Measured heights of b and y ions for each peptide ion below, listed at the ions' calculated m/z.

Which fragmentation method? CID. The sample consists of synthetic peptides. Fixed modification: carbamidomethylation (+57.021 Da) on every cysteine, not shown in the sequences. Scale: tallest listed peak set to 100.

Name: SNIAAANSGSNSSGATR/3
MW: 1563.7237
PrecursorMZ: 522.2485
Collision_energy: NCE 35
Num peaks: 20
202.082 27 b2
315.166 26 b3
346.670 2 y7²⁺
386.203 16 b4
404.225 9 y4
457.241 12 b5
462.212 7 y10²⁺
491.257 9 y5
528.278 6 b6
554.753 26 y12²⁺
578.289 5 y6
590.271 48 y13²⁺
625.790 100 y14²⁺
642.321 1 b7
682.332 37 y15²⁺
692.332 2 y7
779.364 2 y8
786.374 1 b9
836.386 2 y9
873.406 2 b10

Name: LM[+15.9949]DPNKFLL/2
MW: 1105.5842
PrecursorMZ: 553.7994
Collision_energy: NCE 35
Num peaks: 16
245.186 9 y2
261.127 11 b2
376.154 10 b3
392.254 5 y3
423.740 6 y7²⁺
431.710 15 b7²⁺
473.206 1 b4
488.252 100 b8²⁺
497.257 5 y8²⁺
587.249 2 b5
634.392 2 y5
715.344 17 b6
731.445 10 y6
846.472 15 y7
862.413 32 b7
975.497 27 b8

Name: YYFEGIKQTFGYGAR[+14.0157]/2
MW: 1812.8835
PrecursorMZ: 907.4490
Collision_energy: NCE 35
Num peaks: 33
317.193 4 y3
327.134 12 b2
457.230 3 y8²⁺
474.202 6 b3
480.257 4 y4
515.256 2 b8²⁺
521.277 3 y9²⁺
537.278 25 y5
577.819 3 y10²⁺
603.245 5 b4
606.330 13 y11²⁺
660.266 9 b5
670.852 18 y12²⁺
684.346 22 y6
744.386 51 y13²⁺
773.350 18 b6
777.867 2 b13²⁺
785.394 57 y7
813.385 2 b14²⁺
825.917 11 y14²⁺
913.453 22 y8
1029.504 20 b8
1041.548 100 y9
1130.552 8 b9
1154.632 15 y10
1211.653 60 y11
1277.620 10 b10
1334.642 2 b11
1340.696 15 y12
1487.764 8 y13
1497.705 5 b12
1554.726 3 b13
1625.763 6 b14

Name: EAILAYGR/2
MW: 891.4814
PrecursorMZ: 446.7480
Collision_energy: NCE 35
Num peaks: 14
201.087 9 b2
232.140 47 y2
233.624 4 y4²⁺
290.166 5 y5²⁺
314.171 14 b3
346.708 12 y6²⁺
382.227 4 y7²⁺
395.204 100 y3
427.255 10 b4
466.241 98 y4
498.292 8 b5
579.325 51 y5
661.356 2 b6
692.409 11 y6